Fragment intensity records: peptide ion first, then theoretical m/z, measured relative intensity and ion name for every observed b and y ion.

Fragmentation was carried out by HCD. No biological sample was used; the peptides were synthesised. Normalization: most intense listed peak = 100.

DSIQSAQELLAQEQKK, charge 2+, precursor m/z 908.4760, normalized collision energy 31
```
147.113 : 16 <y(1)>
203.066 : 21 <b(2)>
275.208 : 19 <y(2)>
316.150 : 32 <b(3)>
403.266 : 25 <y(3)>
444.209 : 22 <b(4)>
531.241 : 19 <b(5)>
532.309 : 42 <y(4)>
602.278 : 11 <b(6)>
607.841 : 4 <y(10)(2+)>
660.367 : 43 <y(5)>
686.875 : 15 <y(12)(2+)>
730.337 : 5 <b(7)>
731.405 : 100 <y(6)>
750.904 : 27 <y(13)(2+)>
807.446 : 6 <y(14)(2+)>
844.489 : 78 <y(7)>
850.963 : 5 <y(15)(2+)>
859.379 : 20 <b(8)>
957.573 : 61 <y(8)>
972.463 : 11 <b(9)>
1085.547 : 4 <b(10)>
1086.615 : 61 <y(9)>
1214.674 : 49 <y(10)>
1285.711 : 49 <y(11)>
1372.743 : 71 <y(12)>
1500.802 : 11 <y(13)>
```

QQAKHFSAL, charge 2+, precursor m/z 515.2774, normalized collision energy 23
```
132.102 : 13 <y(1)>
203.139 : 30 <y(2)>
257.124 : 35 <b(2)>
290.171 : 26 <y(3)>
328.162 : 12 <b(3)>
414.212 : 32 <b(7)(2+)>
437.239 : 21 <y(4)>
449.730 : 75 <b(8)(2+)>
574.298 : 26 <y(5)>
702.393 : 26 <y(6)>
740.384 : 17 <b(6)>
773.430 : 100 <y(7)>
```

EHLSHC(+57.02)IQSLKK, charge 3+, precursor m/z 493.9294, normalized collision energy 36
```
147.113 : 100 <y(1)>
267.109 : 81 <b(2)>
275.208 : 44 <y(2)>
302.646 : 13 <b(5)(2+)>
380.193 : 32 <b(3)>
382.661 : 29 <b(6)(2+)>
388.292 : 18 <y(3)>
439.203 : 18 <b(7)(2+)>
467.225 : 11 <b(4)>
475.324 : 44 <y(4)>
503.232 : 15 <b(8)(2+)>
507.282 : 34 <y(8)(2+)>
550.798 : 47 <y(9)(2+)>
603.290 : 5 <b(10)(2+)>
603.382 : 42 <y(5)>
604.284 : 16 <b(5)>
607.340 : 27 <y(10)(2+)>
667.338 : 5 <b(11)(2+)>
716.466 : 44 <y(6)>
764.314 : 19 <b(6)>
876.497 : 47 <y(7)>
1005.457 : 3 <b(8)>
```

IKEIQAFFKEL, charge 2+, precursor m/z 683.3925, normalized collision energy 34
```
132.102 : 14 <y(1)>
242.186 : 76 <b(2)>
261.145 : 12 <y(2)>
371.229 : 100 <b(3)>
389.239 : 87 <y(3)>
484.313 : 16 <b(4)>
536.308 : 44 <y(4)>
612.372 : 13 <b(5)>
617.845 : 29 <b(10)(2+)>
626.850 : 51 <y(10)(2+)>
754.413 : 26 <y(6)>
830.477 : 24 <b(7)>
882.472 : 22 <y(7)>
977.545 : 34 <b(8)>
995.556 : 24 <y(8)>
1105.641 : 10 <b(9)>
1124.599 : 52 <y(9)>
1234.683 : 3 <b(10)>
1252.694 : 8 <y(10)>
```

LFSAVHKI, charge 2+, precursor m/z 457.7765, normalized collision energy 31
```
132.102 : 5 <y(1)>
260.197 : 23 <y(2)>
261.160 : 25 <b(2)>
327.700 : 7 <y(6)(2+)>
348.192 : 4 <b(3)>
392.229 : 6 <b(7)(2+)>
397.256 : 49 <y(3)>
401.235 : 15 <y(7)(2+)>
496.324 : 12 <y(4)>
567.361 : 12 <y(5)>
654.393 : 100 <y(6)>
783.451 : 8 <b(7)>
801.462 : 44 <y(7)>
```

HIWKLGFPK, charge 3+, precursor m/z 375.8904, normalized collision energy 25
```
147.113 : 29 <y(1)>
244.166 : 100 <y(2)>
251.150 : 58 <b(2)>
281.173 : 15 <y(5)(2+)>
283.166 : 11 <b(4)(2+)>
339.708 : 38 <b(5)(2+)>
345.221 : 5 <y(6)(2+)>
368.219 : 3 <b(6)(2+)>
391.234 : 11 <y(3)>
437.230 : 31 <b(3)>
438.261 : 11 <y(7)(2+)>
441.753 : 21 <b(7)(2+)>
448.255 : 75 <y(4)>
490.279 : 11 <b(8)(2+)>
494.803 : 11 <y(8)(2+)>
561.340 : 37 <y(5)>
565.325 : 18 <b(4)>
678.409 : 1 <b(5)>
689.434 : 11 <y(6)>
875.514 : 3 <y(7)>
882.498 : 5 <b(7)>
```

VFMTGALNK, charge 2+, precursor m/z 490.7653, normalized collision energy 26
```
147.113 : 2 <y(1)>
247.144 : 42 <b(2)>
261.156 : 8 <y(2)>
367.697 : 3 <y(7)(2+)>
374.240 : 3 <y(3)>
378.185 : 3 <b(3)>
441.231 : 3 <y(8)(2+)>
445.277 : 2 <y(4)>
502.298 : 17 <y(5)>
603.346 : 44 <y(6)>
734.387 : 100 <y(7)>
881.455 : 25 <y(8)>
```

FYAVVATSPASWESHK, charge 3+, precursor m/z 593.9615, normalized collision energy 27
```
147.113 : 10 <y(1)>
311.139 : 93 <b(2)>
382.176 : 78 <b(3)>
387.182 : 2 <y(6)(2+)>
422.701 : 2 <y(7)(2+)>
471.227 : 64 <y(8)(2+)>
481.245 : 21 <b(4)>
500.246 : 7 <y(4)>
514.743 : 32 <y(9)(2+)>
565.267 : 27 <y(10)(2+)>
580.313 : 6 <b(5)>
600.786 : 63 <y(11)(2+)>
650.320 : 92 <y(12)(2+)>
686.326 : 9 <y(5)>
699.854 : 36 <y(13)(2+)>
735.373 : 89 <y(14)(2+)>
773.358 : 20 <y(6)>
816.904 : 13 <y(15)(2+)>
817.386 : 8 <b(15)(2+)>
839.430 : 2 <b(8)>
844.395 : 12 <y(7)>
941.448 : 100 <y(8)>
1028.480 : 39 <y(9)>
1129.527 : 37 <y(10)>
1200.564 : 28 <y(11)>
1299.633 : 7 <y(12)>
```

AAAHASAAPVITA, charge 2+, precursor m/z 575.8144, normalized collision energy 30
```
191.103 : 72 <y(2)>
304.187 : 9 <y(3)>
326.164 : 3 <b(8)(2+)>
351.178 : 6 <b(4)>
374.690 : 55 <b(9)(2+)>
422.215 : 10 <b(5)>
424.225 : 16 <b(10)(2+)>
480.767 : 5 <b(11)(2+)>
500.308 : 4 <y(5)>
509.247 : 6 <b(6)>
531.291 : 15 <b(12)(2+)>
580.284 : 17 <b(7)>
651.321 : 80 <b(8)>
748.374 : 5 <b(9)>
847.442 : 100 <b(10)>
960.526 : 31 <b(11)>
```